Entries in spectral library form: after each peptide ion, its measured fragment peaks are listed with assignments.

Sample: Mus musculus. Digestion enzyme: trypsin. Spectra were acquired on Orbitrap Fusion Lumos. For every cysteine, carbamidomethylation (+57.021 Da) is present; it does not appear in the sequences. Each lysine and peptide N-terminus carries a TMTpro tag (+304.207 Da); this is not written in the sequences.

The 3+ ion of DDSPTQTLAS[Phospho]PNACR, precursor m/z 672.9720
[152.0561,5]
[167.0809,6]
[171.1122,4]
[175.1183,12] "y1"
[181.0965,10]
[187.1434,5]
[195.0757,4]
[212.1023,10] "int PN"
[230.1695,9]
[305.2136,9] "tag ion"
[318.1222,4] "y2-NH3"
[327.1655,4] "int PTQ"
[335.1488,5] "y2"
[379.1733,8] "y7-H3PO4 2+"
[387.7005,4]
[388.2870,6]
[392.6928,4]
[401.6978,9]
[406.1860,7] "y3"
[410.2104,8]
[420.2402,7] "b1"
[451.3193,13]
[465.7271,5]
[488.3232,11]
[503.2025,4] "y4-NH3"
[507.2459,8]
[507.7390,4]
[516.2513,12]
[520.2289,8] "y4"
[525.2566,7]
[535.2675,41] "b2"
[594.3046,8] "a3"
[600.2559,4] "y5-NH3"
[603.3405,4]
[604.2889,21] "b3-H2O"
[617.2814,55] "y5"
[621.2977,7]
[622.2995,100] "b3"
[623.8998,24]
[632.9049,8]
[686.3029,26] "y6-H3PO4"
[714.2977,5]
[740.3130,6]
[757.3400,90] "y7-H3PO4"
[775.3506,5]
[776.3732,4]
[792.4046,6] "a5"
[802.3892,15] "b5-H2O"
[820.3988,38] "b5"
[847.5308,6]
[855.3159,4] "y7"
[870.4236,25] "y8-H3PO4"
[917.4487,4]
[918.4507,7]
[948.4573,10] "b6"
[971.4713,29] "y9-H3PO4"
[989.4856,5]
[1031.4950,12] "b7-H2O"
[1049.5049,4] "b7"
[1082.5031,7]
[1089.6729,8]
[1091.6747,7]
[1099.5300,8] "y10-H3PO4"
[1188.6595,4]
Chance of being right: 99%

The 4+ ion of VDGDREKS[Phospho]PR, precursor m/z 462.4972
[158.0923,5] "y1-NH3"
[175.1189,35] "y1"
[230.1702,6]
[255.1451,9] "y2-NH3"
[272.1717,100] "y2"
[305.2145,15] "tag ion"
[341.0180,9]
[359.0285,58]
[388.2880,5]
[404.2830,15] "b1"
[429.0889,11]
[451.7717,6] "y5-H3PO4 2+"
[519.3096,39] "b2"
[535.7809,7]
[659.3503,7]
[670.4325,7]
[691.3578,8] "b4"
[714.8669,8]
[716.8738,5]
[718.8776,9]
[723.8674,5]
[726.8804,6]
[773.4957,6] "y4-H3PO4"
[825.5519,14]
[843.5625,8]
[903.5203,5]
[923.5300,7]
[959.5231,19]
[1057.5400,7]
[1058.6389,11] "y6-H3PO4"
[1074.5671,38]
[1092.5769,6]
[1100.5542,7]
[1157.5573,6]
[1165.5812,5]
[1167.5844,6]
[1213.6624,7]
[1230.6876,53] "y8-H3PO4"
[1248.6681,6]
[1248.6987,11]
[1303.6832,12]
[1320.7010,56]
[1328.6874,8]
[1347.6918,5]
[1363.7094,6]
[1380.8090,11]
[1411.6979,7]
[1417.7213,24]
[1429.7181,11]
[1434.7410,17]
[1437.7506,24]
[1440.7491,9]
[1462.7356,10]
[1466.7476,7]
[1477.8257,43] "b8-H3PO4"
[1495.8350,7]
[1574.8452,20]
[1588.8558,27]
[1591.8658,88]
[1607.8696,5]
[1610.8789,12]
[1619.8613,9]
[1748.9905,52]
[1767.0009,18]
Chance of being right: 99%